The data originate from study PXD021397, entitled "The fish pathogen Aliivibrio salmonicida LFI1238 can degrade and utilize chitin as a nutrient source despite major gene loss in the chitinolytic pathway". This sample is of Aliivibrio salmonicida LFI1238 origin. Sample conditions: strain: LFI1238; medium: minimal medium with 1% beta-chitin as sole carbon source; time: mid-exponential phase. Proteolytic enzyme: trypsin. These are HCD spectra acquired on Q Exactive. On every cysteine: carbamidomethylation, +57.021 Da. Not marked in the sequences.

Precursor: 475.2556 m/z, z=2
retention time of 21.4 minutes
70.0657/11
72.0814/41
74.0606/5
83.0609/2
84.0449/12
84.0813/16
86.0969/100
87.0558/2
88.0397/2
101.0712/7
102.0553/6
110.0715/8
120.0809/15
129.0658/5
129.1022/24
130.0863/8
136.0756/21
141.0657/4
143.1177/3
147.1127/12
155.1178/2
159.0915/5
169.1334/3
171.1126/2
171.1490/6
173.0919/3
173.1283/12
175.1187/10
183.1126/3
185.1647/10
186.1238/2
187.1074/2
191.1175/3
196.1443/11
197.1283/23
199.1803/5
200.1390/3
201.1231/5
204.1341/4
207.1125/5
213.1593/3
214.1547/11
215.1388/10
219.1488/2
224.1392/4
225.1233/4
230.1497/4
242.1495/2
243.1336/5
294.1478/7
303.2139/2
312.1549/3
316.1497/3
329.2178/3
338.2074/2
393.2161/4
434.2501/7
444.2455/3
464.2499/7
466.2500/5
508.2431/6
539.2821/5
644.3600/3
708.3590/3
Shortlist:
- QLSLDVM(+15.99)K | confident
Chemical formula: C40H72N10O14S; Precursor error: +1.7 ppm; From protein: Metal-dependent carboxypeptidase (VSAL_I1800, B6ENJ5); Precursor neutral mass: 948.497 Da; Residues whose order the peaks leave open: Q1-L2, S3-L4
Fragment annotation:
70.0657/11 n/a
72.0814/41 Imm-V
74.0606/5 n/a
83.0609/2 n/a
84.0449/12 Imm-Q-NH3
84.0813/16 Imm-K-NH3
86.0969/100 Imm-L/I
87.0558/2 n/a
88.0397/2 Imm-D
101.0712/7 a1
102.0553/6 n/a
110.0715/8 n/a
120.0809/15 n/a
129.0658/5 n/a
129.1022/24 y1-H2O
130.0863/8 y1-NH3
136.0756/21 n/a
141.0657/4 n/a
143.1177/3 n/a
147.1127/12 y1
155.1178/2 n/a
159.0915/5 n/a
169.1334/3 n/a
171.1126/2 n/a
171.1490/6 n/a
173.0919/3 n/a
173.1283/12 int LS-CO
175.1187/10 n/a
183.1126/3 int LS-H2O
185.1647/10 n/a
186.1238/2 n/a
187.1074/2 n/a
191.1175/3 n/a
196.1443/11 n/a
197.1283/23 n/a
199.1803/5 n/a
200.1390/3 n/a
201.1231/5 int LS
204.1341/4 n/a
207.1125/5 n/a
213.1593/3 n/a
214.1547/11 a2
215.1388/10 n/a
219.1488/2 n/a
224.1392/4 b2-H2O
225.1233/4 b2-NH3
230.1497/4 y2-CH4SO
242.1495/2 b2
243.1336/5 n/a
294.1478/7 y2
303.2139/2 n/a
312.1549/3 b3-NH3
316.1497/3 int SLD
329.2178/3 y3-CH4SO
338.2074/2 n/a
393.2161/4 y3
434.2501/7 n/a
444.2455/3 y4-CH4SO
464.2499/7 n/a
466.2500/5 precursor-H2O 2+
508.2431/6 y4
539.2821/5 b5-H2O
644.3600/3 y6-CH4SO
708.3590/3 y6